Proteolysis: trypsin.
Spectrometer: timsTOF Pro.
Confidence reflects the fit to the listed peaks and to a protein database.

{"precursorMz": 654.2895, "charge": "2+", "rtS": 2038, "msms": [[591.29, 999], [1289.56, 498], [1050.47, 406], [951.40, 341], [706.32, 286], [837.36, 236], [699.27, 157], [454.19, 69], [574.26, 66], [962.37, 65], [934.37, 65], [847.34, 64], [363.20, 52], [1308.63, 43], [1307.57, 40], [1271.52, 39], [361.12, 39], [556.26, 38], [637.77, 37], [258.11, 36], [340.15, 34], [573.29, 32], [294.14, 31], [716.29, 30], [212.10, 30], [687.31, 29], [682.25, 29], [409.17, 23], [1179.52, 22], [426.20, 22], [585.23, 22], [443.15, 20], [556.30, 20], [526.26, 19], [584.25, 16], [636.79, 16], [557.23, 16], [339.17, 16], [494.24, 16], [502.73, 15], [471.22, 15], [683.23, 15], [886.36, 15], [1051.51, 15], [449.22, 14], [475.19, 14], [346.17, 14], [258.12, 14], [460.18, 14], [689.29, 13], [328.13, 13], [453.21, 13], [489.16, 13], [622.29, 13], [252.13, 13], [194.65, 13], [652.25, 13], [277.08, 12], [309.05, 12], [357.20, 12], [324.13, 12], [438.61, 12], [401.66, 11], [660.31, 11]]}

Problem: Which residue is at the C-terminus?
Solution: R (arginine).

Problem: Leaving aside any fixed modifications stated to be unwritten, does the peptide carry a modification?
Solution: No.

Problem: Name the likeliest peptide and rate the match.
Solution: QEVNMDPMSTR
Match confidence: confident

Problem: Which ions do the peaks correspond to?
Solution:
b2 258.11
b3-H2O 339.17
b3-NH3 340.15
NMD internal 361.12
y3 363.20
b4-H2O 453.21
b4-NH3 454.19
b4 471.22
y4 494.24
y5-NH3 574.26
b5-H2O 584.25
b5-NH3 585.23
y5 591.29
y6-NH3 689.29
b6-H2O 699.27
y6 706.32
y7 837.36
y8-NH3 934.37
y8 951.40
y9 1050.47
y10 1179.52
p 1307.57

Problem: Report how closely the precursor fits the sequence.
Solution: Compared with the calculated m/z (654.2896), the error amounts to -0.1 ppm.